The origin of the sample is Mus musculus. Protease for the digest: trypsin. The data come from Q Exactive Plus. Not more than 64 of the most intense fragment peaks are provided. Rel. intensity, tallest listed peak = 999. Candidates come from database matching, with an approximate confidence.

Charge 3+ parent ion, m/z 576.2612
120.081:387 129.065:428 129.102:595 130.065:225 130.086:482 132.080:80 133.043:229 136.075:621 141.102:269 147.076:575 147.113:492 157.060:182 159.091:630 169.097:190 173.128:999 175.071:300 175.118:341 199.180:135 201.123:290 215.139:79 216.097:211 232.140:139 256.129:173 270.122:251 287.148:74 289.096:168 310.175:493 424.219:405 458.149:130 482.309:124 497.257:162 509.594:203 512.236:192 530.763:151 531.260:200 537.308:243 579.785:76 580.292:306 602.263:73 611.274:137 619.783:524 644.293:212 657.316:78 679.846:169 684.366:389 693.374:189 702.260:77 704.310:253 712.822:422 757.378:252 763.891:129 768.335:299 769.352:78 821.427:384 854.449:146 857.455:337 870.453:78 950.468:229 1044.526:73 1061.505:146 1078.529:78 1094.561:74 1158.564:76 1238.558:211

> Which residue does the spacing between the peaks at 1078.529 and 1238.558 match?
A difference of 160.029 is observed; it matches cysteine (C) with carbamidomethylation, residue mass 160.031.

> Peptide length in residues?
Peptide length = 13 residues.

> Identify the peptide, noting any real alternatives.
SSQWC[+57.0215]QEHFLNYK - 0.99

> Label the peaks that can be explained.
120.081 -> imm(F), 129.102 -> y1-H2O, 130.086 -> y1-NH3, 133.043 -> imm(C(cam)), 136.075 -> imm(Y), 147.076 -> a2, 147.113 -> y1, 157.060 -> b2-H2O, 159.091 -> imm(W), 175.071 -> b2, 216.097 -> int(SQ), 289.096 -> int(C[+57.0215]Q), 310.175 -> y2, 424.219 -> y3, 530.763 -> y8-H2O 2+, 531.260 -> y8-H2O 2+ M+1, 611.274 -> y9-NH3 2+, 619.783 -> y9 2+, 684.366 -> y5, 704.310 -> y10-NH3 2+, 712.822 -> y10 2+, 768.335 -> y11-NH3 2+, 821.427 -> y6, 950.468 -> y7, 1061.505 -> y8-NH3, 1078.529 -> y8, 1238.558 -> y9

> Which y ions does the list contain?
y1, y2, y3, y5, y6, y7, y8, y9 and y10.